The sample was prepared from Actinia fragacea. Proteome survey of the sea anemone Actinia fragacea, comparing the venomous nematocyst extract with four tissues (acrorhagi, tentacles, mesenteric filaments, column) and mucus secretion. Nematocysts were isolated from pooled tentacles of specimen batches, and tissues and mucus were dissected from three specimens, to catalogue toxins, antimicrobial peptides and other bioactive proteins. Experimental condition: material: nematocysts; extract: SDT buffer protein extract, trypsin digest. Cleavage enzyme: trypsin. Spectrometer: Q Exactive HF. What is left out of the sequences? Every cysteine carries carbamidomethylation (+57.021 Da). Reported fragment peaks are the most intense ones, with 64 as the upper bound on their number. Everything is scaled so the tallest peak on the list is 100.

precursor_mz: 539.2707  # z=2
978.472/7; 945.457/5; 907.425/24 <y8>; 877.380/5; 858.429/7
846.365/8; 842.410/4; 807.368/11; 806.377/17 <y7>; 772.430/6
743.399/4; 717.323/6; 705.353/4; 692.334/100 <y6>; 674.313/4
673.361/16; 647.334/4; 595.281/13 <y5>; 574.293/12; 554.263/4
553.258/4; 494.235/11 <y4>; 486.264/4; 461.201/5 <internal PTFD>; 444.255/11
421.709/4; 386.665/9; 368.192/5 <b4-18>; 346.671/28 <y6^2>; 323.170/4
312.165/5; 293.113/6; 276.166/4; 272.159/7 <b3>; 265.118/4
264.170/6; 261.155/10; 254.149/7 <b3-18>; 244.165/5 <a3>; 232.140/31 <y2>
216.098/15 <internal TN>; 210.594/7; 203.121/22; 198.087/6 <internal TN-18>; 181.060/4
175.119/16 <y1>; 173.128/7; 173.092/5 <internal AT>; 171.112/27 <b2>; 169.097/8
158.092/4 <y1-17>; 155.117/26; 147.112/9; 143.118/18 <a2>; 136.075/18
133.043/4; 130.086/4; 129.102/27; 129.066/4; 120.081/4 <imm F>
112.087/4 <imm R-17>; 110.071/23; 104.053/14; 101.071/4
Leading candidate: VATNPTFDGR
How sure: almost certain, 99%
Could also be: none found
PTMs: none | Elemental formula: C46H72N14O16 | Monoisotopic mass: 1076.5251 Da | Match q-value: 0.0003 | Protein: LOW QUALITY PROTEIN: atlastin-2-like (LOC116294503, A0A6P8HQY9) | Residues: 276-285
Apparently also in the isolation window: KLDYGQHVVSGTPGR (3+), giving y6 574.293, y7 673.361, b6 705.353, y8 772.430, b7 842.410